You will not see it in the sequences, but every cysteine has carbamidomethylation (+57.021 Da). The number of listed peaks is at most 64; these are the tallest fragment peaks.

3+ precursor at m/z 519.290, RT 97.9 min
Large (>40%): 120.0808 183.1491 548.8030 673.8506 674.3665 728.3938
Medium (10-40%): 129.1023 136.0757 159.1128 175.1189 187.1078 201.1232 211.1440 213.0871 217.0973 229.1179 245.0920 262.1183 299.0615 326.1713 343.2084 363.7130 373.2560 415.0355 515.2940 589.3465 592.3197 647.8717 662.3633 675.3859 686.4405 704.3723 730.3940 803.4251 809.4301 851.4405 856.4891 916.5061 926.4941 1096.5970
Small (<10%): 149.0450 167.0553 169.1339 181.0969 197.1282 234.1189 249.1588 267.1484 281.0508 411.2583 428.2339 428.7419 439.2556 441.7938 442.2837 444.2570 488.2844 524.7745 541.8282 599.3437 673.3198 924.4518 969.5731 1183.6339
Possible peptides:
1. FNPDLIKPDDILR [0.99]
Bond coverage: 7 of 12
Precursor neutral mass: 1554.848 Da
Order not fixed by the main ion series: F1-N2, P8-L12
Peaks accounted for: 120.0808: imm F, 175.1189: y1, 245.0920: b2-NH3, 262.1183: b2, 326.1713: int PDL, 439.2556: int PDLI, 541.8282: y9^2, 599.3437: y10^2, 647.8717: y11^2, 728.3938: y6, 856.4891: y7, 969.5731: y8

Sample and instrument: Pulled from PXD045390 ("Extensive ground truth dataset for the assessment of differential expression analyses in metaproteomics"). Peptides were produced with trypsin as the protease. Instrument = Orbitrap Exploris 480; fragmentation = HCD.